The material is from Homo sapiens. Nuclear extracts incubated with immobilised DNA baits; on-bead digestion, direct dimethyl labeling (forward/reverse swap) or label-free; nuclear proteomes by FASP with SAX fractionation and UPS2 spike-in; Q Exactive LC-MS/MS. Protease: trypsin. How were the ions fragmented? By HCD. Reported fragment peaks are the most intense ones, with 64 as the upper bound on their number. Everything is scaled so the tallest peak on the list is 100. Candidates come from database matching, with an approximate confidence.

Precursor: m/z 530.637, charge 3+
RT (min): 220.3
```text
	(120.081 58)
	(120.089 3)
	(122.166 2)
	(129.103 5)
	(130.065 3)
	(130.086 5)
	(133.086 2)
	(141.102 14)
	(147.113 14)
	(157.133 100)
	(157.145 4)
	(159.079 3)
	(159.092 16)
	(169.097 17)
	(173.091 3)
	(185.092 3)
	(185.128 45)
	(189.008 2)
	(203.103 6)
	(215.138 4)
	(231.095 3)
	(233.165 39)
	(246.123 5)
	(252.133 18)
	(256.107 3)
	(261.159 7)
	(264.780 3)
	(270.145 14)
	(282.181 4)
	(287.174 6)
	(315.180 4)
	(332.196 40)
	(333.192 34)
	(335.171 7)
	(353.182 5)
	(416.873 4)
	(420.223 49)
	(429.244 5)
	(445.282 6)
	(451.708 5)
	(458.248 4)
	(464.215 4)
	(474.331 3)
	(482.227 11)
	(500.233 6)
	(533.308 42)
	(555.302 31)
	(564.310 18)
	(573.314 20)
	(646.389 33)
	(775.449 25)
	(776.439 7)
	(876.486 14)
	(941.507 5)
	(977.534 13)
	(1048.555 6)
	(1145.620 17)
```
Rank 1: ALFLPATTEILSWK
Assignment confidence: 99%
PTMs: none | Calculated mass: 1588.8865 Da | Intensity explained: 81% | Cleavages seen: 11 of 13 | Protein match: Microtubule-actin cross-linking factor 1, isoforms 1/2/3/4/5 (MACF1, Q9UPN3) | Organism: Homo sapiens | Measured neutral mass: 1588.889 Da
Peak labels: {"y1": 147.113, "y2": 333.192, "y3": 420.223, "y4": 533.308, "y5": 646.389, "y7": 876.486, "y8": 977.534, "y9": 1048.555, "y10": 1145.620, "y10++": 573.314, "b2": 185.128, "b3": 332.196, "b4": 445.282, "y1-H2O": 129.103, "y1-NH3": 130.086, "y2-H2O": 315.180, "y10-H2O++": 564.310, "a2": 157.133, "internal PA-CO": 141.102, "internal PA": 169.097, "internal AT": 173.091, "internal TT-H2O": 185.092, "internal TT": 203.103, "internal LF-CO": 233.165, "internal PAT-H2O": 252.133, "internal LF": 261.159, "internal PAT": 270.145, "internal LPA": 282.181, "internal PATTE": 500.233, "F immonium": 120.081, "W immonium": 159.092}